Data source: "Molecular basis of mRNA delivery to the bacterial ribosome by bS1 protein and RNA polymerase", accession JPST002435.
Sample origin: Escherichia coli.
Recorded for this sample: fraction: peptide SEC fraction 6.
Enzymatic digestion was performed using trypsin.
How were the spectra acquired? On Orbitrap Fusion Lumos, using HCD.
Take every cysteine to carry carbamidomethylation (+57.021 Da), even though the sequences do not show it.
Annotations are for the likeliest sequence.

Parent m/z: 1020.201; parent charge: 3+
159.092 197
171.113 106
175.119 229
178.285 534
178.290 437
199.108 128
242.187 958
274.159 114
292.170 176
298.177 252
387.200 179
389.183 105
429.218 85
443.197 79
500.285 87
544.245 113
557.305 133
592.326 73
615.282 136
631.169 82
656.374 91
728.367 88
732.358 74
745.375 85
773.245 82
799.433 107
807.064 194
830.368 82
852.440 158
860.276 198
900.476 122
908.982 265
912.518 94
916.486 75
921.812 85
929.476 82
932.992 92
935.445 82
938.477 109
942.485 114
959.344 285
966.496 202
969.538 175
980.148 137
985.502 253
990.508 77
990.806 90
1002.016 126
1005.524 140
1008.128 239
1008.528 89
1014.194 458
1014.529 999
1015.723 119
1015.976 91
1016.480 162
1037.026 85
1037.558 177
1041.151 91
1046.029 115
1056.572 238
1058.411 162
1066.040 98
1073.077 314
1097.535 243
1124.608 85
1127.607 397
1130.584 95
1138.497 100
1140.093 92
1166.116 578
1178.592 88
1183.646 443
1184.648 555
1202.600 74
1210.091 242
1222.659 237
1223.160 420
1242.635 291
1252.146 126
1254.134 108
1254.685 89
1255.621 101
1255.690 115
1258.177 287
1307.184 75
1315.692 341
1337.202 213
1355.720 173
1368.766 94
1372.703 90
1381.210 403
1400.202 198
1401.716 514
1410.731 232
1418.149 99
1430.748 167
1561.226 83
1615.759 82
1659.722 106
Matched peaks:
y1 +R: 175.119
y3 +PD: 387.200
y4 +L: 500.285
y5 +G: 557.305
y6 +V: 656.374
y7 +E[+14.0157]: 799.433
y8 +L: 912.518
y9 +G: 969.538
y10 +S: 1056.572
y11 +A: 1127.607
y12 +D: 1242.635
y13 +I: 1355.720
y19^2: 1037.558
y20^2 +A: 1073.077
y21^2 +W: 1166.116
y22^2 +L: 1222.659
y23^2 +A: 1258.177
y24^2 +D: 1315.692
y25^2 +M: 1381.210
y26^2 +V: 1430.748
b2 +TP: 199.108
b3 +V: 298.177
b4 +M: 429.218
b5 +D: 544.245
b6 +A: 615.282
b7 +L: 728.367
b11: 1255.621
b13^2 +PH: 745.375
b15^2 +TL: 852.440
b16^2 +I: 908.982
b17^2 +D: 966.496
b18^2 +A: 1002.016
b21^2 +SGL: 1130.584
y24-NH3^2: 1307.184
y25-NH3^2: 1372.703
b16-NH3^2: 900.476
b19-NH3^2: 1037.026
a2: 171.113
p-H2O^3: 1014.194
p-NH3^3: 1014.529
internal PVMD: 443.197
W immonium: 159.092
y22^2 isotope: 1223.160
Possible sequences:
1. TPVMDALWANRPHTLIDASGLE[+14.0157]VGLPDR (highly likely, 90%)
Modifications: methylation on E22 | Intensity explained: 48% | Backbone bonds with an ion: 22 of 27 | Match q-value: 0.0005 | Measured neutral mass: 3057.581 Da